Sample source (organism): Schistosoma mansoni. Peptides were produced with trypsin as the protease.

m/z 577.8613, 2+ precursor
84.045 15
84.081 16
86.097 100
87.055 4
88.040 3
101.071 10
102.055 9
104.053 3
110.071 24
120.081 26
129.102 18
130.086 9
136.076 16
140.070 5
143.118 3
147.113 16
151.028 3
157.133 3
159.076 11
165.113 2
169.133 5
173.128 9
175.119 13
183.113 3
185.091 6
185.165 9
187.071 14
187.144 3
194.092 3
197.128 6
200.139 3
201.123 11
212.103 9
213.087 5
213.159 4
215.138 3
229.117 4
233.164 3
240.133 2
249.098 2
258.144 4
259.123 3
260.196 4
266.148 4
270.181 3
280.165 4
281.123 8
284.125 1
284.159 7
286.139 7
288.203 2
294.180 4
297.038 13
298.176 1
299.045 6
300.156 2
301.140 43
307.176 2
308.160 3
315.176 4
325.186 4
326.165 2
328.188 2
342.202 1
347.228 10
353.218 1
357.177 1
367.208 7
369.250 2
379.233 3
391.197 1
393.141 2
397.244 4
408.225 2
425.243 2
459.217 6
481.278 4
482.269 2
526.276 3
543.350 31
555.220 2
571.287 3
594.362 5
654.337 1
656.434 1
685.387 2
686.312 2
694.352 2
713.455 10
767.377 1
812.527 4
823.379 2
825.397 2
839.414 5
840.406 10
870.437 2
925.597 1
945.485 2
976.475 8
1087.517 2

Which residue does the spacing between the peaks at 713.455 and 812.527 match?
gap=99.072; residue=valine (V); residue mass=99.068

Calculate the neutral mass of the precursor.
Mass (neutral) 1153.708 Da, computed as (m/z − 1.00728) × 2.

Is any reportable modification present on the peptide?
Negative.

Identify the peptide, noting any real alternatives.
QTLVGIPVSLK - 99%

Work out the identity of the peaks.
84.045 is immonium Q-NH3; 84.081 is immonium K-NH3; 86.097 is immonium L/I; 101.071 is a1; 129.102 is y1-H2O; 130.086 is y1-NH3; 147.113 is y1; 212.103 is b2-H2O; 213.087 is b2-NH3; 260.196 is y2; 266.148 is int PVS-H2O; 270.181 is int LVG; 284.159 is int PVS; 325.186 is b3-H2O; 347.228 is y3; 397.244 is int IPVS; 425.243 is b4-NH3; 481.278 is b5-H2O; 543.350 is y5; 594.362 is b6-H2O; 656.434 is y6; 713.455 is y7; 812.527 is y8

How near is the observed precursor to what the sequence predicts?
The error is +0.9 ppm relative to the theoretical m/z of 577.8608.

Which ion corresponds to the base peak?
The annotation at m/z 86.097 is immonium L/I, which stands for the immonium ion of leucine or isoleucine.